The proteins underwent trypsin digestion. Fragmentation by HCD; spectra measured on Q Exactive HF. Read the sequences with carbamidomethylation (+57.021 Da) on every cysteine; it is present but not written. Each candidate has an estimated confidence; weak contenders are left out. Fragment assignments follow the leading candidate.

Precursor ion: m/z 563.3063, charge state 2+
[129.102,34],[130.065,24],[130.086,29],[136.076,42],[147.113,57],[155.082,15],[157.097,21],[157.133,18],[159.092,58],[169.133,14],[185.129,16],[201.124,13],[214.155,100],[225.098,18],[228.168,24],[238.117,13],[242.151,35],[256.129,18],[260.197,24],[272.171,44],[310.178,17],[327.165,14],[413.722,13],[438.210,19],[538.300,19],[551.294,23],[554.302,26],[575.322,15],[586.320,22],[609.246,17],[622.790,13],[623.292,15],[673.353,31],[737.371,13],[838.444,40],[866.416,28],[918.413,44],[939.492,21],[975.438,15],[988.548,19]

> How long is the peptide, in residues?
9 amino acid residues.

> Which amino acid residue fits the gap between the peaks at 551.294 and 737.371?
The peaks are 186.077 apart, matching tryptophan (W) with residue mass 186.079.

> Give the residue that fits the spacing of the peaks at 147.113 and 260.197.
gap=113.084; residue=leucine or isoleucine (L/I); residue mass=113.084

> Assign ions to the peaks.
147.113 is y1 +K; 260.197 is y2 +I; 575.322 is y4 +WE; 988.548 is y8; 225.098 is b2 +HS; 438.210 is b4 +NV; 551.294 is b5 +I; 737.371 is b6 +W; 866.416 is b7 +E; 129.102 is y1-H2O; 130.086 is y1-NH3; 554.302 is precursor-H2O^2; 159.092 is Imm-W

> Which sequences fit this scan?
HSNVIWEIK (very strong)

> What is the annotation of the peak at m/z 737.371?
That's b6 at m/z 737.371, in other words the first 6 residues (HSNVIW), charge 1+.

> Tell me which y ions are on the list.
y1, y2, y4 and y8.